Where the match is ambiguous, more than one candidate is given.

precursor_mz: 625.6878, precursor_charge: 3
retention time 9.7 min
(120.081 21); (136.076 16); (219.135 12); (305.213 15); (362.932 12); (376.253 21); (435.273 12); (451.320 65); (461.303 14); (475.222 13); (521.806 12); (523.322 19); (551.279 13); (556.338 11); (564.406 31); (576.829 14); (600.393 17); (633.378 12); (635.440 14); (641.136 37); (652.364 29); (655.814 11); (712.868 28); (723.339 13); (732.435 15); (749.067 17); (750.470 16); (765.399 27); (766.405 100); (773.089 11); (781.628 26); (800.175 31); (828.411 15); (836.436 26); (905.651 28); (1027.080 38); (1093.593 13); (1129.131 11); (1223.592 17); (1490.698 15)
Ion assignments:
ion	m/z
y1	451.32
y2	564.41
y3	635.44
y4	750.47
b1	376.25
b2	523.32
b3	652.36
b4	766.41
b8-NH3	1223.59
int(PYVD)	475.22
immonium F	120.08
immonium Y	136.08
whole tag	305.21
Leading candidate: [TMTpro]-AFENPYVDAIK[TMTpro]
How sure: 0.99
Mods: a TMTpro tag on the N-terminus and a TMTpro tag on K11 | Calculated mass: 1874.0435 Da | Precursor mass error: -1.0 ppm | Explained intensity: 43% | Bonds covered: 8 of 10 | Measured neutral mass: 1874.042 Da | Cleavage: one end was not made by the enzyme | Order taken from the database: P5-V7

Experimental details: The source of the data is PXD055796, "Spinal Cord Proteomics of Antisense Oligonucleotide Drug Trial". Sample organism: Homo sapiens. Experimental condition: run type: fraction series; material: spinal cord tissue; extract: high-pH reversed-phase peptide fraction; fraction: 86. For digestion, trypsin was used. Spectra from Orbitrap Astral, fragmentation method HCD.